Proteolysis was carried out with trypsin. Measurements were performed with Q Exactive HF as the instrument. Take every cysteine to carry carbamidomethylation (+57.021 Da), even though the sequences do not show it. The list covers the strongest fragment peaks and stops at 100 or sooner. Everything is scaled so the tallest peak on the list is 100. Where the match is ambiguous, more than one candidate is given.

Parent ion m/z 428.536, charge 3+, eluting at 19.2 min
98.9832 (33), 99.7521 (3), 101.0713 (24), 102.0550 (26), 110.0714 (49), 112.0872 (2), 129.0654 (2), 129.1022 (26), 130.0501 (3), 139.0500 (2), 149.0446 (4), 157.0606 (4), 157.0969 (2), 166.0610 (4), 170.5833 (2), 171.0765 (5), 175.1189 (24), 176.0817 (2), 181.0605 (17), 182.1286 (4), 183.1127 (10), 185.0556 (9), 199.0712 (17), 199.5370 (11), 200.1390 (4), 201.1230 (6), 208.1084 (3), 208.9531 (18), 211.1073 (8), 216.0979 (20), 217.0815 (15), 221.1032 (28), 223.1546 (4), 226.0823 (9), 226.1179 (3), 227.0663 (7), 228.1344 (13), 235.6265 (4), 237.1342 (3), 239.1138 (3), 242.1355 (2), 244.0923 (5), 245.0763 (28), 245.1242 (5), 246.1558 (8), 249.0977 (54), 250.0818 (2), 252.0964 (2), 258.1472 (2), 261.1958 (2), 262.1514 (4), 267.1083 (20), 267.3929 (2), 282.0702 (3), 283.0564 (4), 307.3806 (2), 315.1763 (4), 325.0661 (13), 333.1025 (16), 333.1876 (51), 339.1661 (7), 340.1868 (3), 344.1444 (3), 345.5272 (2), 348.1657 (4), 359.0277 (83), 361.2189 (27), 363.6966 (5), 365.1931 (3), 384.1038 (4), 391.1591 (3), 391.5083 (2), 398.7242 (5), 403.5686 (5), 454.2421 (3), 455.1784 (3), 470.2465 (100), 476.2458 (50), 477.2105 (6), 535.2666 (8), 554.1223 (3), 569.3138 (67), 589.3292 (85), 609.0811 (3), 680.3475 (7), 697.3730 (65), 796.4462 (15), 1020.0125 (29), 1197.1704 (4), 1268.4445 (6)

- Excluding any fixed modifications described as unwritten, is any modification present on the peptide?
  Nope.

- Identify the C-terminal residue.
  Arginine, written R.

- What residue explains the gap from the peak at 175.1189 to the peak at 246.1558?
  Observed 71.0369, residue mass 71.0371, matched to alanine (A).

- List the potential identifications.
  NEDEVQVHSAR
Confidence: 0.99

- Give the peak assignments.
  101.0713 [imm. Q]; 102.0550 [imm. E]; 110.0714 [imm. H]; 112.0872 [imm. R-NH3]; 175.1189 [y1]; 216.0979 [a2]; 226.0823 [b2-H2O]; 227.0663 [b2-NH3]; 235.6265 [y4²⁺]; 244.0923 [b2]; 246.1558 [y2]; 315.1763 [y3-H2O]; 333.1876 [y3]; 340.1868 [y6-H2O²⁺]; 344.1444 [internal-DEV]; 365.1931 [internal-QVH]; 398.7242 [y7²⁺]; 454.2421 [y8-H2O²⁺]; 470.2465 [y4]; 569.3138 [y5]; 680.3475 [y6-NH3]; 697.3730 [y6]; 796.4462 [y7]